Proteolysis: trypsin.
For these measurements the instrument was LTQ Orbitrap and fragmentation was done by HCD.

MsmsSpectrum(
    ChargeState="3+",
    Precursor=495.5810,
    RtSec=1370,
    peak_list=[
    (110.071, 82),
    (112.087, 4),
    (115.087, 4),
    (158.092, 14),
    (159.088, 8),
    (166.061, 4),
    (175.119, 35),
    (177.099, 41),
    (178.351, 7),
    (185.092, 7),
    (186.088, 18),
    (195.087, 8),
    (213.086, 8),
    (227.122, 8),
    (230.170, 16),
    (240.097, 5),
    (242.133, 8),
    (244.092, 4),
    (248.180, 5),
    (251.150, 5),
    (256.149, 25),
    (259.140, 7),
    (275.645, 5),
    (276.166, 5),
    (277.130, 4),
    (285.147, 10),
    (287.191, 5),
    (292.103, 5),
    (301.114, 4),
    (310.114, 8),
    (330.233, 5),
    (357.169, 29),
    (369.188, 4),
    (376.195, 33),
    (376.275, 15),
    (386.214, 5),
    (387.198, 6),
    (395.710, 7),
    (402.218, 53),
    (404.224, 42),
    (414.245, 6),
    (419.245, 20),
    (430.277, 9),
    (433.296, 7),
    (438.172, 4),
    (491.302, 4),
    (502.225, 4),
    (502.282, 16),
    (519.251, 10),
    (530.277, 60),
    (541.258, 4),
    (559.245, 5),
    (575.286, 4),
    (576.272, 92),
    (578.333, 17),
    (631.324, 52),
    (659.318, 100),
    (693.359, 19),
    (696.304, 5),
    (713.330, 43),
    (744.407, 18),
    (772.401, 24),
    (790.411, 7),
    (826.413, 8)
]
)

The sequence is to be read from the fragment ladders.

For precursor m/z 495.5810 and charge 3+: neutral mass 1483.721 Da.

The y ions, taken from the C-terminus, build up from water plus a proton (19.018):
y1 175.119: +156.101 = R
y2 276.166: +101.047 = T
y3 404.224: +128.058 = Q
y4 519.251: +115.027 = D
y5 576.272: +57.021 = G
y6 713.330: +137.058 = H
y7 826.413: +113.083 = L/I
Subtract the last y ion from the whole peptide (MH+): 658.32 = a gap (residues unknown)

b ladder (N-terminus first), start = proton (1.007):
b1 287.191: +286.184 = G with the terminal +229.16
b2 402.218: +115.027 = D
b3 530.277: +128.059 = Q
b4 659.318: +129.041 = E
b5 772.401: +113.083 = L/I

The peptide [+229.1629]-GDQELHGDQTR is the match, with a theoretical mass of 1483.722 Da. The steps do not tell L from I, so the letters chosen there are not shown by the ladders.

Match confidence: 0.99
Fragment annotation:
mz,ion
175.119,y1
276.166,y2
404.224,y3
519.251,y4
576.272,y5
713.330,y6
357.169,y6++
826.413,y7
287.191,b1
402.218,b2
530.277,b3
659.318,b4
772.401,b5
541.258,b8++
158.092,y1-NH3
259.140,y2-NH3
386.214,y3-H2O
387.198,y3-NH3
502.225,y4-NH3
559.245,y5-NH3
696.304,y6-NH3
502.282,a3
631.324,a4
744.407,a5
195.087,internal HG
244.092,internal DQ
251.150,internal LH
301.114,internal GDQ
310.114,internal HGD
438.172,internal HGDQ
110.071,immonium H
112.087,immonium R-NH3
230.170,tag ion